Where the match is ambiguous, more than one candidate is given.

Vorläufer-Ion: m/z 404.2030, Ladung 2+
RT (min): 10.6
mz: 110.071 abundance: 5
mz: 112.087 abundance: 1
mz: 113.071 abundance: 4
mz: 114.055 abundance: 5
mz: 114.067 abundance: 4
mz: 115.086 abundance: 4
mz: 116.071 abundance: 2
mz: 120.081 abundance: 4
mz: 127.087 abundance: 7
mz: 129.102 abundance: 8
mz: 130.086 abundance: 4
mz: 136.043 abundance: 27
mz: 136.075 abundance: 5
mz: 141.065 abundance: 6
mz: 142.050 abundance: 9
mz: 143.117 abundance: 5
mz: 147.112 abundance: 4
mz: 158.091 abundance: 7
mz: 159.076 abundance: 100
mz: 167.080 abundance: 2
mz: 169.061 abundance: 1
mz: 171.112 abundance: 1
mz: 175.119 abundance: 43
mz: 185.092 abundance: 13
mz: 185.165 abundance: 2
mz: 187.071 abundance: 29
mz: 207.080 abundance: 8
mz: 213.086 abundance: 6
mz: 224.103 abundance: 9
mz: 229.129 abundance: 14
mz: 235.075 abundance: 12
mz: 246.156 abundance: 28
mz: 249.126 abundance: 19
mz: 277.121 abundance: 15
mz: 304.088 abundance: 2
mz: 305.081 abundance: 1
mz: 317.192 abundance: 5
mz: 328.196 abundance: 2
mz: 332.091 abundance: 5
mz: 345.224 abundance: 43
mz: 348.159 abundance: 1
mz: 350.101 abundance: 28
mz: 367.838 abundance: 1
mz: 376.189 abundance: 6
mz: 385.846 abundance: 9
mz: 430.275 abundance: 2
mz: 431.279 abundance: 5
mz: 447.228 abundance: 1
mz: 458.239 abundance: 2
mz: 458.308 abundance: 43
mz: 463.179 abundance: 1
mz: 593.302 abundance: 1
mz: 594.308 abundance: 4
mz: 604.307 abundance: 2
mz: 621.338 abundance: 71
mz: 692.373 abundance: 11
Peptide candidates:
#1 DAM[Dioxidation]LVAR, fairly high, 90%
Modifications: dioxidation on M3; Elemental formula: C32H58N10O12S; Monoisotopic mass: 806.3956 Da; Matched intensity: 75%; Bonds covered: 6 of 6; Neutral mass: 806.391 Da
Labelled peaks:
ion	m/z
y1	175.119
y2	246.156
y3	345.224
y4	458.308
y5	621.338
y6	692.373
b2	187.071
b3	350.101
y1-NH3	158.091
y2-NH3	229.129
y3-NH3	328.196
y5-NH3	604.307
b2-H2O	169.061
b3-H2O	332.091
a2	159.076
int. VA-CO	143.117
int. VA	171.112
int. AM[Dioxidation]-CO	207.080
int. AM[Dioxidation]	235.075
int. M[Dioxidation]L-CO	249.126
int. M[Dioxidation]L	277.121
int. AM[Dioxidation]L	348.159
int. M[Dioxidation]LV	376.189
int. AM[Dioxidation]LV	447.228
immonium R-NH3	112.087

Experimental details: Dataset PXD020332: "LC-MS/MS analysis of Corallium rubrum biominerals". organism=Corallium rubrum. Cleavage enzyme: trypsin. Instrument: Q Exactive HF.